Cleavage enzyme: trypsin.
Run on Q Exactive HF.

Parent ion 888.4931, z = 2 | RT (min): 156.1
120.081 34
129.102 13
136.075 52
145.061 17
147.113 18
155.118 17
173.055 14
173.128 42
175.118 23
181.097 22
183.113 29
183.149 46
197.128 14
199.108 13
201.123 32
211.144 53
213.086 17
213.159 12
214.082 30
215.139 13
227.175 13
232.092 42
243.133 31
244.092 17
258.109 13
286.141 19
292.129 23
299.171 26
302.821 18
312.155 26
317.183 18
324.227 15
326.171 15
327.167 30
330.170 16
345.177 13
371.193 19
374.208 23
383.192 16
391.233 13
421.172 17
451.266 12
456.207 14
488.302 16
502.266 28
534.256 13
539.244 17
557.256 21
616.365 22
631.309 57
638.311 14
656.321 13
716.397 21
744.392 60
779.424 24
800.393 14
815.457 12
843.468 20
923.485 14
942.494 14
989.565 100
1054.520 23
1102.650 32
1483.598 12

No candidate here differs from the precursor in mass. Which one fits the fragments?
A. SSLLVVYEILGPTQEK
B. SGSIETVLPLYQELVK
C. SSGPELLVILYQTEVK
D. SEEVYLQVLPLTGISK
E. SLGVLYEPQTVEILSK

Answer: B (SGSIETVLPLYQELVK).

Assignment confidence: 0.99
Peak assignments: 147.113 y1; 488.302 y4; 616.365 y5; 779.424 y6; 989.565 y8; 1102.650 y9; 716.397 y12^2; 145.061 b2; 232.092 b3; 345.177 b4; 129.102 y1-H2O; 214.082 b3-H2O; 327.167 b4-H2O; 456.207 b5-H2O; 557.256 b6-H2O; 656.321 b7-H2O; 317.183 a4; 324.227 internal LPL; 371.193 internal QEL; 374.208 internal PLY; 421.172 internal YQE; 502.266 internal PLYQ; 534.256 internal LYQE; 631.309 internal PLYQE; 744.392 internal PLYQEL; 136.075 Y immonium